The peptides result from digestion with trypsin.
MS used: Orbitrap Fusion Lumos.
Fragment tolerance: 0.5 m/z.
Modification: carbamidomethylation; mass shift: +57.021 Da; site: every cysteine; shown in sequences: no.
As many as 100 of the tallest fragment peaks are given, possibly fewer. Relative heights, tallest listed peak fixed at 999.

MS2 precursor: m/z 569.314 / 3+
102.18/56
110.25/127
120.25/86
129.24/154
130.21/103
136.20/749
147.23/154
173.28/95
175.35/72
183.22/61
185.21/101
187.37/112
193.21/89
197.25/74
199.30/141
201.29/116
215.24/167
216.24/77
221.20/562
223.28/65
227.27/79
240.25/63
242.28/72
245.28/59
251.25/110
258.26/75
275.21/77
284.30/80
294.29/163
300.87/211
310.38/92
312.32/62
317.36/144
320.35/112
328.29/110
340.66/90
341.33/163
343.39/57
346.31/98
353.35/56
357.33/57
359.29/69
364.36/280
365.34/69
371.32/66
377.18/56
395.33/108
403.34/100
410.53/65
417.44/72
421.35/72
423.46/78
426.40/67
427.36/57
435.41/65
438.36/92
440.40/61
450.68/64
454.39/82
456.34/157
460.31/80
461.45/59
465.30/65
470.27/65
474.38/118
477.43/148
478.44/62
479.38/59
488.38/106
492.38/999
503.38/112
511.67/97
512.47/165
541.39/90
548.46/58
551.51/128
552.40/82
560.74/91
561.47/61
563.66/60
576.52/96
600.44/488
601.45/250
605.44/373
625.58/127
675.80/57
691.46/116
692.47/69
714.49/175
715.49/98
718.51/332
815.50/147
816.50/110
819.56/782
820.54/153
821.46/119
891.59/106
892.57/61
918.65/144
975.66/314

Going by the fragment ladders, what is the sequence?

The neutral mass calculated from the precursor m/z 569.314 and charge 3+ is 1704.920 Da.

y ladder as read from the C-terminus, with water plus a proton (19.018) as the base:
y1 147.23: +128.21 = K/Q
y3 317.36: +170.13 = perhaps A + V, or G + L/I (order unknown)
y4 503.38: +186.02 = W
y5 600.44: +97.06 = P
y6 714.49: +114.05 = N
y7 815.50: +101.01 = T
The gap from the last y ion to the whole peptide (MH+) is 890.43, which corresponds to a stretch of undetermined residues

Here is the b series, read from the N-terminus and starting from a proton (1.007):
b2 227.27: +226.26 = perhaps E + P, or L/I + L/I (order unknown)
b3 364.36: +137.09 = H
b4 477.43: +113.07 = L/I
b5 576.52: +99.09 = V
b6 691.46: +114.94 = D
b8 891.59: +200.13 = perhaps A + E, or L/I + S, or T + V (order unknown)

These steps get as far as [gap 226.26]HLVD[gap 200.13]TNPW[gap 170.13](K/Q), leaving the gaps open. Leu and Ile weigh the same, so both are written L.

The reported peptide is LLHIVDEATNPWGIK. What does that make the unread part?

- LL: calculated 226.168, observed 226.26
- EA: calculated 200.080, observed 200.13
- GI: calculated 170.106, observed 170.13
Calculated mass 1704.920 Da; observed 1704.920 Da.

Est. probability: 99%
Peaks accounted for: Imm-H 110.25, y1-H2O+ 129.24, y1+ 147.23, a2+ 199.30, b2+ 227.27, y2-H2O+ 242.28, y5++ 300.87, y3+ 317.36, b3-H2O+ or b6++ 346.31, b3+ 364.36, b3+ M+1 365.34, b4+ 477.43, b4+ M+1 478.44, y4+ 503.38, a5+ 548.46, b5+ 576.52, y5+ 600.44, y5+ M+1 601.45, b6+ 691.46, b6+ M+1 692.47, y6+ 714.49, y6+ M+1 715.49, y7+ 815.50, b8+ 891.59, b8+ M+1 892.57